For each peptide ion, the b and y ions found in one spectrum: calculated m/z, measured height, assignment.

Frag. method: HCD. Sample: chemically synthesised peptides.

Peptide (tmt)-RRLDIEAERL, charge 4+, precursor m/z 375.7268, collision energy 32
	{181.462, 2} b(2) 3+
	{257.499, 100} b(4) 3+
	{271.690, 2} b(2) 2+
	{288.203, 4} y(2)
	{295.194, 1} b(5) 3+
	{338.208, 7} b(6) 3+
	{361.887, 2} b(7) 3+
	{385.745, 14} b(4) 2+
	{417.246, 6} y(3)
	{488.283, 13} y(4)
	{506.809, 4} b(6) 2+
	{542.327, 1} b(7) 2+
	{617.325, 10} y(5)
	{730.409, 8} y(6)

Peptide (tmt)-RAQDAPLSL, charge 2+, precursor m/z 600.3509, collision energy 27
	{132.102, 5} y(1)
	{219.134, 29} y(2)
	{350.701, 56} b(4) 2+
	{386.219, 27} b(5) 2+
	{386.271, 3} b(1)
	{429.271, 26} y(4)
	{434.746, 30} b(6) 2+
	{457.308, 2} b(2)
	{491.288, 75} b(7) 2+
	{500.308, 38} y(5)
	{534.804, 100} b(8) 2+
	{700.394, 48} b(4)
	{771.431, 24} b(5)
	{981.568, 18} b(7)
	{1068.600, 3} b(8)

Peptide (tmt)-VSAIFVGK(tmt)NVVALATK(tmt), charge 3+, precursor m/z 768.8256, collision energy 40
	{329.239, 39} b(1)
	{376.276, 100} y(1)
	{416.271, 25} b(2)
	{477.323, 33} y(2)
	{487.308, 48} b(3)
	{548.361, 40} y(3)
	{600.392, 47} b(4)
	{630.908, 20} b(8) 2+
	{661.445, 31} y(4)
	{687.929, 57} b(9) 2+
	{701.463, 6} y(9) 2+
	{729.974, 16} y(10) 2+
	{732.482, 49} y(5)
	{737.463, 40} b(10) 2+
	{747.460, 40} b(5)
	{779.508, 10} y(11) 2+
	{786.997, 38} b(11) 2+
	{822.516, 37} b(12) 2+
	{831.550, 34} y(6)
	{846.529, 26} b(6)
	{853.042, 15} y(12) 2+
	{879.058, 14} b(13) 2+
	{903.550, 8} b(7)
	{909.584, 7} y(13) 2+
	{914.577, 10} b(14) 2+
	{930.619, 10} y(7)
	{945.103, 5} y(14) 2+
	{965.101, 2} b(15) 2+
	{988.619, 20} y(15) 2+
	{1044.661, 16} y(8)
	{1260.808, 2} b(8)
	{1374.851, 3} b(9)
	{1458.941, 6} y(10)
	{1473.919, 2} b(10)
	{1558.009, 2} y(11)
	{1572.988, 2} b(11)
	{1705.078, 2} y(12)

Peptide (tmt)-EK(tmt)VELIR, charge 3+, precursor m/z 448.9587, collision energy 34
	{175.119, 74} y(1)
	{288.203, 2} y(2)
	{358.739, 10} b(2) 2+
	{359.213, 5} b(1)
	{401.287, 11} y(3)
	{408.273, 14} b(3) 2+
	{472.794, 100} b(4) 2+
	{493.832, 15} y(6) 2+
	{529.337, 95} b(5) 2+
	{530.330, 12} y(4)
	{585.879, 39} b(6) 2+
	{629.398, 4} y(5)
	{1057.666, 1} b(5)

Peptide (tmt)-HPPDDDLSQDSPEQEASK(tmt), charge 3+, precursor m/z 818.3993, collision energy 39
	{338.684, 5} b(4) 2+
	{367.229, 100} b(1)
	{376.276, 36} y(1)
	{396.198, 11} b(5) 2+
	{453.711, 84} b(6) 2+
	{463.308, 69} y(2)
	{509.274, 8} y(7) 2+
	{510.253, 21} b(7) 2+
	{534.345, 78} y(3)
	{552.790, 3} y(8) 2+
	{553.769, 14} b(8) 2+
	{617.799, 6} b(9) 2+
	{663.387, 48} y(4)
	{675.312, 16} b(10) 2+
	{676.362, 12} b(4)
	{718.828, 5} b(11) 2+
	{767.355, 8} b(12) 2+
	{791.446, 24} y(5)
	{906.415, 32} b(6)
	{920.489, 13} y(6)
	{1017.541, 30} y(7)
	{1019.500, 18} b(7)
	{1104.573, 8} y(8)
	{1106.532, 5} b(8)
	{1219.600, 5} y(9)
	{1349.617, 7} b(10)
	{1436.649, 4} b(11)

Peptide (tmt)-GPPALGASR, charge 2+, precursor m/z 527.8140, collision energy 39
	{175.119, 80} y(1)
	{262.151, 8} y(2)
	{287.192, 89} b(1)
	{336.195, 9} y(7) 2+
	{384.244, 19} b(2)
	{384.722, 27} y(8) 2+
	{390.210, 15} y(4)
	{481.297, 2} b(3)
	{503.294, 11} y(5)
	{552.334, 100} b(4)
	{574.331, 8} y(6)
	{665.418, 32} b(5)
	{671.383, 32} y(7)
	{722.440, 46} b(6)
	{768.436, 54} y(8)
	{793.477, 29} b(7)

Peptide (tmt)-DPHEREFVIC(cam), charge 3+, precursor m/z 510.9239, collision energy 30
	{179.048, 65} y(1)
	{292.133, 11} y(2)
	{345.197, 48} b(1)
	{432.730, 2} b(5) 2+
	{497.251, 4} b(6) 2+
	{545.261, 1} y(8) 2+
	{570.785, 31} b(7) 2+
	{593.787, 9} y(9) 2+
	{620.320, 100} b(8) 2+
	{676.862, 47} b(9) 2+
	{952.456, 1} y(7)
	{1239.632, 2} b(8)

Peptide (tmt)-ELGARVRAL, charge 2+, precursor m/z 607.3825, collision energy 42
	{132.102, 14} y(1)
	{203.139, 14} y(2)
	{359.213, 100} b(1)
	{371.738, 24} y(7) 2+
	{378.732, 31} b(5) 2+
	{428.280, 43} y(8) 2+
	{458.309, 24} y(4)
	{472.297, 37} b(2)
	{506.317, 91} b(7) 2+
	{529.318, 49} b(3)
	{541.835, 33} b(8) 2+
	{600.355, 36} b(4)
	{614.410, 7} y(5)
	{685.447, 6} y(6)
	{742.468, 20} y(7)
	{756.457, 9} b(5)
	{855.552, 43} y(8)

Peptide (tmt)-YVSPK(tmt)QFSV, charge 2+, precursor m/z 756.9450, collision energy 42
	{205.118, 3} y(2)
	{393.234, 100} b(1)
	{492.302, 53} b(2)
	{517.326, 17} b(5) 2+
	{579.334, 49} b(3)
	{581.355, 19} b(6) 2+
	{654.889, 6} b(7) 2+
	{676.387, 2} b(4)
	{698.405, 3} b(8) 2+
	{837.503, 5} y(5)
	{934.556, 29} y(6)
	{1021.588, 16} y(7)
	{1120.656, 6} y(8)

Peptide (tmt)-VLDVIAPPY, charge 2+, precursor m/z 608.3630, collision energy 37
	{182.081, 2} y(1)
	{279.134, 85} y(2)
	{329.239, 12} b(1)
	{376.187, 100} y(3)
	{442.323, 8} b(2)
	{447.224, 1} y(4)
	{557.350, 86} b(3)
	{656.418, 95} b(4)
	{769.502, 70} b(5)
	{840.539, 42} b(6)

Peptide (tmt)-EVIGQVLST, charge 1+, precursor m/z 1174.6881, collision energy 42
	{359.213, 100} b(1)
	{458.281, 60} b(2)
	{571.365, 22} b(3)
	{628.387, 27} b(4)
	{756.445, 23} b(5)
	{855.514, 3} b(6)

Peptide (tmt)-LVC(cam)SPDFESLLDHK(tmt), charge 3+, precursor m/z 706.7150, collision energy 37
	{257.171, 40} y(2) 2+
	{314.684, 19} y(3) 2+
	{343.254, 28} b(1)
	{371.226, 19} y(4) 2+
	{376.276, 82} y(1)
	{427.768, 7} y(5) 2+
	{442.323, 26} b(2)
	{471.285, 14} y(6) 2+
	{513.335, 98} y(2)
	{535.806, 2} y(7) 2+
	{602.353, 28} b(3)
	{609.340, 7} y(8) 2+
	{628.362, 57} y(3)
	{689.385, 62} b(4)
	{715.380, 5} y(10) 2+
	{741.446, 44} y(4)
	{854.530, 13} y(5)
	{888.445, 2} y(13) 2+
	{901.465, 100} b(6)
	{941.562, 15} y(6)
	{1048.533, 18} b(7)
	{1070.604, 8} y(7)
	{1177.576, 14} b(8)
	{1217.673, 2} y(8)
	{1264.608, 19} b(9)
	{1377.692, 6} b(10)
	{1429.752, 4} y(10)
	{1490.776, 2} b(11)
	{1605.803, 4} b(12)